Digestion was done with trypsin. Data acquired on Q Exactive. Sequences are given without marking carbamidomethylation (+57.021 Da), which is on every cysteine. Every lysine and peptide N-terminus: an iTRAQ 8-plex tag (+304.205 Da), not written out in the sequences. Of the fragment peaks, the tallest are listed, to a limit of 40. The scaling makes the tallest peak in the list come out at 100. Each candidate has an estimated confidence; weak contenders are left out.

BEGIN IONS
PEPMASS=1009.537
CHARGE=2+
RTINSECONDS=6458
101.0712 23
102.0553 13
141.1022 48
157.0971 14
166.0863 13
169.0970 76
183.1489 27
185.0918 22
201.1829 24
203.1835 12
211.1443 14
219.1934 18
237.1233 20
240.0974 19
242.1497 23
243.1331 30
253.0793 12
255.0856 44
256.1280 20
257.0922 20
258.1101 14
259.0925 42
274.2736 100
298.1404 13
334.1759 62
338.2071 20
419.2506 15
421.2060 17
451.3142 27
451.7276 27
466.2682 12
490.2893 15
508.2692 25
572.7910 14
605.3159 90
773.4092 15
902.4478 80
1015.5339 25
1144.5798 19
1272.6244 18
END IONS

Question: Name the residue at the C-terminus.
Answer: F, that is, phenylalanine.

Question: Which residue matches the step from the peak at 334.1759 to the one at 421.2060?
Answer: Observed difference: 87.0301. Matching residue: serine (S). Residue mass: 87.0320.

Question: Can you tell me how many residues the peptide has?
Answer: Residues: 16.

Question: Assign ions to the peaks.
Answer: y1 (166.0863), y2 (237.1233), y3 (334.1759), y4 (421.2060), b1 (419.2506), b2 (490.2893), b3 (605.3159), b5 (773.4092), b6 (902.4478), b7 (1015.5339), b8 (1144.5798), b9 (1272.6244), internal SPA (256.1280), internal PAE (298.1404), immonium Q (101.0712), immonium E (102.0553)

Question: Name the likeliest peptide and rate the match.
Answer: NADPAELEQIVLSPAF 0.99

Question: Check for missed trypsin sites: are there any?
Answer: It has none.

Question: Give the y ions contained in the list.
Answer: y1, y2, y3 and y4.

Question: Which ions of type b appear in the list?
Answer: b1, b2, b3, b5, b6, b7, b8 and b9.